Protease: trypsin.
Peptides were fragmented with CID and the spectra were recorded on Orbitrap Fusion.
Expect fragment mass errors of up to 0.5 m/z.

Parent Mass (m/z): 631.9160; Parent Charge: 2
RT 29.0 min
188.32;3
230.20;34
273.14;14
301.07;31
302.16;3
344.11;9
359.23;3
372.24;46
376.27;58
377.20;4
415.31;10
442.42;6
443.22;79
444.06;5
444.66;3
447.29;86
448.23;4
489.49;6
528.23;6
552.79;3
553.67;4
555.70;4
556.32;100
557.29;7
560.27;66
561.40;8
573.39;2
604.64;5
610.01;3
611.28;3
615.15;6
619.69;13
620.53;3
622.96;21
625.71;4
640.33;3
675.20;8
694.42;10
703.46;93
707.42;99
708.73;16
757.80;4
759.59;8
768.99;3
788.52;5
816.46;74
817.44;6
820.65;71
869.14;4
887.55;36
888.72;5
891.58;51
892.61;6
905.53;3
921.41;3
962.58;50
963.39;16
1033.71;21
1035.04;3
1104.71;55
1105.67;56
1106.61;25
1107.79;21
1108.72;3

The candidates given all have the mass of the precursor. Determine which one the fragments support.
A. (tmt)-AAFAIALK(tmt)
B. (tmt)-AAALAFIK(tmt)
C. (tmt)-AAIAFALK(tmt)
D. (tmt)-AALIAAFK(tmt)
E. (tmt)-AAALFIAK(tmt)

E, i.e. (tmt)-AAALFIAK(tmt). b and y ions with a match: 9 for A, 11 for B, 11 for C, 6 for D and 14 for E.

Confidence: secure
Ions assigned: 273.14 (a1), 301.07 (b1), 344.11 (a2), 359.23 (y1-NH3), 372.24 (b2), 376.27 (y1), 377.20 (y1 13C), 415.31 (a3), 443.22 (b3), 444.06 (b3 13C), 447.29 (y2), 448.23 (y2 13C), 556.32 (b4), 557.29 (b4 13C), 560.27 (y3), 561.40 (y3 13C), 622.96 (parent-H2O(2+)), 703.46 (b5), 707.42 (y4), 788.52 (a6), 816.46 (b6), 817.44 (b6 13C), 820.65 (y5), 887.55 (b7), 888.72 (b7 13C), 891.58 (y6), 892.61 (y6 13C), 962.58 (y7), 963.39 (y7 13C)